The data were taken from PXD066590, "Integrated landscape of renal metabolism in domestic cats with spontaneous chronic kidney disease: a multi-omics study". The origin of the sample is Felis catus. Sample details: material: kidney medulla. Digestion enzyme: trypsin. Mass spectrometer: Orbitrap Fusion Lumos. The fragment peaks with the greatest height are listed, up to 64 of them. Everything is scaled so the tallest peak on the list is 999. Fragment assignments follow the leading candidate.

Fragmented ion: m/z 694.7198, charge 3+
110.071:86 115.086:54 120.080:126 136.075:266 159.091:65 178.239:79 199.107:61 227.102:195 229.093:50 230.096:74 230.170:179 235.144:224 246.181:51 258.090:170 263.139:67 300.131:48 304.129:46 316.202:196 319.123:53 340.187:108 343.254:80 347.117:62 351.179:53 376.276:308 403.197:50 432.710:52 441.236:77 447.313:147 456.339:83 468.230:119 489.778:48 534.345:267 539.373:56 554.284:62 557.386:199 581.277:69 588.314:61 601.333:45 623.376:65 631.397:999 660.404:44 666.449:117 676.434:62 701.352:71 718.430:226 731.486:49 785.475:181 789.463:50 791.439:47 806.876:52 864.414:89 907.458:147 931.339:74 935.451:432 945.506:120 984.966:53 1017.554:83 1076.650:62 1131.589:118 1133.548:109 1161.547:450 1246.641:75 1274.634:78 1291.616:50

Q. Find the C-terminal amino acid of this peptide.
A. K, lysine.

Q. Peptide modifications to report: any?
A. Yes. Mods: a TMT 6/10/11-plex tag on K19.

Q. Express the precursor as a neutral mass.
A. Subtract 1.00728 from the m/z and multiply the result by 3: 2081.138 Da.

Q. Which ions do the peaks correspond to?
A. 376.276 [y1], 447.313 [y2], 534.345 [y3], 631.397 [y4], 316.202 [y4^2], 718.430 [y5], 789.463 [y6], 1017.554 [y9], 263.139 [b2], 403.197 [b4-H2O], 235.144 [a2], 229.093 [internal GGN], 300.131 [internal GGNA], 136.075 [imm(Y)], 230.170 [cleaved tag]

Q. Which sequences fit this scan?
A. YVASYLLAALGGNASPSAK(tmt)
Confidence: 99%
Alternative assignments: none